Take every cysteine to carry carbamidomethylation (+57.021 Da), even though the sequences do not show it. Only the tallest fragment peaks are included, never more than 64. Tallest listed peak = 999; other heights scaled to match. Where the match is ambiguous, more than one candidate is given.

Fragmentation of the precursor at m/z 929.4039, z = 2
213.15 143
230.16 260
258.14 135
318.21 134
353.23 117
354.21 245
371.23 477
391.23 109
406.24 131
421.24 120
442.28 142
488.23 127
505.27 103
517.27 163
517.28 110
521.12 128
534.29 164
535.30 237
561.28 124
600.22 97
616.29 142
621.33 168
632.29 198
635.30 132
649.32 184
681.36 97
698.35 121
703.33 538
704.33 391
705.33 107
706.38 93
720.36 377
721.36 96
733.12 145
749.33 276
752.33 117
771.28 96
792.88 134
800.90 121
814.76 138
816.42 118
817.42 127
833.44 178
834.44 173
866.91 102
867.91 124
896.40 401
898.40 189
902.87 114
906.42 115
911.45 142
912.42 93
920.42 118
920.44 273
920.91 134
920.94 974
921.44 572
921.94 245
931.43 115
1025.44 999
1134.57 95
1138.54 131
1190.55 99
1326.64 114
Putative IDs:
  QELYDAIEFDENEDK: 0.99
Modifications: none; Chemical formula: C80H116N18O33; Monoisotopic mass: 1856.7952 Da; Precursor error: -1.1 ppm; From protein: Intermembrane lipid transfer protein VPS13 (VPS13, Q07878); Taxon: Saccharomyces cerevisiae; Precursor neutral mass: 1856.793 Da; Stretches of unproven order: Q1-E2, D10-E11, E13-K15
Peak assignments: 391.23 y3 | 505.27 y4 | 749.33 y6 | 896.40 y7 | 1025.44 y8 | 1138.54 y9 | 800.90 y13^2 | 258.14 b2 | 371.23 b3 | 534.29 b4 | 649.32 b5 | 720.36 b6 | 833.44 b7 | 488.23 y4-17 | 616.29 y5-18 | 353.23 b3-18 | 354.21 b3-17 | 517.27 b4-17 | 632.29 b5-17 | 703.33 b6-17 | 816.42 b7-17 | 230.16 a2 | 621.33 a5 | 920.44 precursor-18^2 | 721.36 b6 13C

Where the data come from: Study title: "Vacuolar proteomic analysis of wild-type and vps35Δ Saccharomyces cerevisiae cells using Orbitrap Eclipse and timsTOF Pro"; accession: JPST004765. Taxon: Saccharomyces cerevisiae. Experimental condition: strain: BY4741; material: isolated vacuoles; genotype: vps35 deletion; time: stationary phase. Proteins were subjected to digestion with trypsin. The fragment scans are low resolution (about ±0.5 m/z).